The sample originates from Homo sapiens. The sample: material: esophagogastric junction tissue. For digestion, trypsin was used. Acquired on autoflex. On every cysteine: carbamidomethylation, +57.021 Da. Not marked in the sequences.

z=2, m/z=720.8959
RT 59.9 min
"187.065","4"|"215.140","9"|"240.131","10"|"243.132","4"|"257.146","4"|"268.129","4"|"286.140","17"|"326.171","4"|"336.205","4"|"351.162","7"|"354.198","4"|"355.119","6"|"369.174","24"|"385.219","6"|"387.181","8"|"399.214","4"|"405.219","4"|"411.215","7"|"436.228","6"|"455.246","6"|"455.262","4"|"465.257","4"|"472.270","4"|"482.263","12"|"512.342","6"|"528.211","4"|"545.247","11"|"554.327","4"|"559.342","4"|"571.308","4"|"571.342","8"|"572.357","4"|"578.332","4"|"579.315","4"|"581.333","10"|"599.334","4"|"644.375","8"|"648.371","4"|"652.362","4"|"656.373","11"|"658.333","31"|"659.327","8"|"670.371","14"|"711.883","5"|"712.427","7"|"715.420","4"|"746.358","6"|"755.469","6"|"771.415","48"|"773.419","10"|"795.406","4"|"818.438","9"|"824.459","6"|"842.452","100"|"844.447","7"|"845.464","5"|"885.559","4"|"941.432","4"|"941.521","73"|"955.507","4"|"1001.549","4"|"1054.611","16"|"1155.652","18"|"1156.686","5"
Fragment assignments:
internal TL 215.140
b3-H2O 268.129
b3 286.140
b4-H2O 369.174
y3 385.219
b4 387.181
b5-H2O 482.263
y4 545.247
a6 571.342
y10 2+ 578.332
b6-H2O 581.333
b6 599.334
b7-H2O 652.362
y12 2+ 656.373
y5 658.333
b7 670.371
precursor-H2O 2+ 711.883
y6 771.415
y7 842.452
y8 941.521
y9 1054.611
y10 1155.652
Top candidate: EGVTLVAILCTHK
Chance of being right: 99%
Chemical formula: C63H109N17O19S
Calculated monoisotopic mass: 1439.7806 Da
Matched intensity: 66%
Cleavages seen: 9 of 12
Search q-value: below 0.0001
Source protein: Probable thioesterase PNKD (PNKD, Q8N490)
Protein's organism: Homo sapiens
Neutral mass: 1439.777 Da